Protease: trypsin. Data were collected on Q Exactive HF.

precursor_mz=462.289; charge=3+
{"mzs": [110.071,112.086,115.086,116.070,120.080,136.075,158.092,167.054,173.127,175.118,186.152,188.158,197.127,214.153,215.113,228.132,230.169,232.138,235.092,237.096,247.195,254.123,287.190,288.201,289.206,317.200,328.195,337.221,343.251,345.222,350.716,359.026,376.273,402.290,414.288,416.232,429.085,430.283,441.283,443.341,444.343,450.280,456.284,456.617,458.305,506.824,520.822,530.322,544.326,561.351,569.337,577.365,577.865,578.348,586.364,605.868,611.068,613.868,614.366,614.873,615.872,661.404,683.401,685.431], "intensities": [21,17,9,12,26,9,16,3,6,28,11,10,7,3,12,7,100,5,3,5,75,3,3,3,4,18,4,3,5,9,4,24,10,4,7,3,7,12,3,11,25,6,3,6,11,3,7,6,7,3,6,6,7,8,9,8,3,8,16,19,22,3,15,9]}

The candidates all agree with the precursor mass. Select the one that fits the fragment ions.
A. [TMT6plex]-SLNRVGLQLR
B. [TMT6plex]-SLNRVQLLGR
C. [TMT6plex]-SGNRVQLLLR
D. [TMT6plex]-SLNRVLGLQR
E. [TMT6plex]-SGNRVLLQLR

The answer is [TMT6plex]-SLNRVQLLGR, option B. Ion matches (b and y): 9 for A, 13 for B, 4 for C, 8 for D and 4 for E.

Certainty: 99%
Peak annotations: 112.086 (imm R-NH3), 158.092 (y1-NH3), 175.118 (y1), 215.113 (y2-NH3), 230.169 (cleaved tag), 232.138 (y2), 289.206 (a1), 317.200 (b1), 328.195 (y3-NH3), 345.222 (y3), 350.716 (b4++), 402.290 (a2), 430.283 (b2), 441.283 (y4-NH3), 456.284 (p-H2O+++), 456.617 (p-NH3+++), 458.305 (y4), 520.822 (b7++), 544.326 (b3), 569.337 (y5-NH3), 577.365 (b8++), 577.865 (b8++ iso1), 586.364 (y5), 605.868 (b9++), 683.401 (b4-NH3), 685.431 (y6)